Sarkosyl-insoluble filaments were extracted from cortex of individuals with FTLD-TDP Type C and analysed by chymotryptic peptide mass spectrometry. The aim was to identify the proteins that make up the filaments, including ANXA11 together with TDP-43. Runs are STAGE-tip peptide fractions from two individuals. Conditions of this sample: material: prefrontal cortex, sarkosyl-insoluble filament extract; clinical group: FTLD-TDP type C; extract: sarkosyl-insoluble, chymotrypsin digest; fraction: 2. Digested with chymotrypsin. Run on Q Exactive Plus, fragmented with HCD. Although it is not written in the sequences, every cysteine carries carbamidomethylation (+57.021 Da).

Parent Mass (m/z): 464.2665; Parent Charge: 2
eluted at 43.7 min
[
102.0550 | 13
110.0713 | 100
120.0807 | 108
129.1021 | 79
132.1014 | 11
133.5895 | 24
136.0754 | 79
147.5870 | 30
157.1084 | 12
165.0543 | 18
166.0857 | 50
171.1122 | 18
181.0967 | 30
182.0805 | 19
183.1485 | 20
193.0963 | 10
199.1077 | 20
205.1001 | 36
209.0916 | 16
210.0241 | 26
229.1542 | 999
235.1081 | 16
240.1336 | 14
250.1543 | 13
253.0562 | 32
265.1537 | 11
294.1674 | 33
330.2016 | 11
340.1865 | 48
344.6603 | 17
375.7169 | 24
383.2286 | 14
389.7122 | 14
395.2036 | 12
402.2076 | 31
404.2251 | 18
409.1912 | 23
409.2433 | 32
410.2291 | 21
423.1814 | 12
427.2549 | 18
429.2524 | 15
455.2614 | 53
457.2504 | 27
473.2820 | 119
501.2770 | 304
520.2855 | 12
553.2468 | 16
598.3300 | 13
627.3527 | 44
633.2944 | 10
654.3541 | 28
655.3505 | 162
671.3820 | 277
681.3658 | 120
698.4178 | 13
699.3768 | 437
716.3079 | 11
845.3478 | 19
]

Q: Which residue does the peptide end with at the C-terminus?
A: It is leucine or isoleucine (L/I).

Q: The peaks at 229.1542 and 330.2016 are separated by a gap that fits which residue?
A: The observed gap, 101.0474, agrees with the residue mass of threonine (T), 101.0477.

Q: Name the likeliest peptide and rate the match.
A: RSGTVPTPL - 0.99

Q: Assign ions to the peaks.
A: 132.1014: y1, 171.1122: int. PT-CO, 181.0967: int. PT-H2O, 193.0963: b4-NH3^2, 199.1077: int. PT, 229.1542: y2, 330.2016: y3, 389.7122: b8-H2O^2, 402.2076: b4, 409.2433: y4-H2O, 427.2549: y4, 455.2614: precursor-H2O^2, 473.2820: a5, 501.2770: b5, 598.3300: b6, 671.3820: a7, 681.3658: b7-H2O, 699.3768: b7

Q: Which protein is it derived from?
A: Cysteine desulfurase (NFS1, Q9Y697), residues 292 to 300.

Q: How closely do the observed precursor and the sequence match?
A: The expected m/z is 464.2665, making the error -0.1 ppm.

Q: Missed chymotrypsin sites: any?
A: Missed cleavages: none.